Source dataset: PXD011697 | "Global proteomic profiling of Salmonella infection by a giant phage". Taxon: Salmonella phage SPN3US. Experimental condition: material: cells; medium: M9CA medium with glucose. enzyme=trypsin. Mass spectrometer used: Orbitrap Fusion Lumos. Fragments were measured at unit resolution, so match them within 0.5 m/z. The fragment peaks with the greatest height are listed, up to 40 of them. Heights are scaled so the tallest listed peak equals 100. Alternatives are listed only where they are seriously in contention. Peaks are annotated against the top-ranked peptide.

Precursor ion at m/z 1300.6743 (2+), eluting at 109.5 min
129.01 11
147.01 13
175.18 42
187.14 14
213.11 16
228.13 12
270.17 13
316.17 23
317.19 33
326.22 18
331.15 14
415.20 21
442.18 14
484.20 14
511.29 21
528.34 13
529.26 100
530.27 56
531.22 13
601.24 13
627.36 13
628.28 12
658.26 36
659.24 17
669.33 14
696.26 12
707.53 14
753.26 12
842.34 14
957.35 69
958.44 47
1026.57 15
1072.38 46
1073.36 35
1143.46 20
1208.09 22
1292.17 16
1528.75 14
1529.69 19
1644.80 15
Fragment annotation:
ion	m/z
y1	175.18
b2	187.14
b3	316.17
y3	331.15
b4	415.20
y4-NH3	442.18
b5-H2O	484.20
y5	530.27
y5 isotope	531.22
y6	601.24
b6	658.26
b6 isotope	659.24
b8 or y8	842.34
b9	957.35
b9 isotope	958.44
y10	1026.57
b10	1072.38
b10 isotope	1073.36
y22++	1208.09
y14	1528.75
Proposed sequence: GEEVSRPSDDILFEIAQLAAQGVR (very high)
PTMs: none
Theoretical neutral mass: 2599.3242 Da
Error: +3.8 ppm
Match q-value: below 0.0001
Neutral mass: 2599.334 Da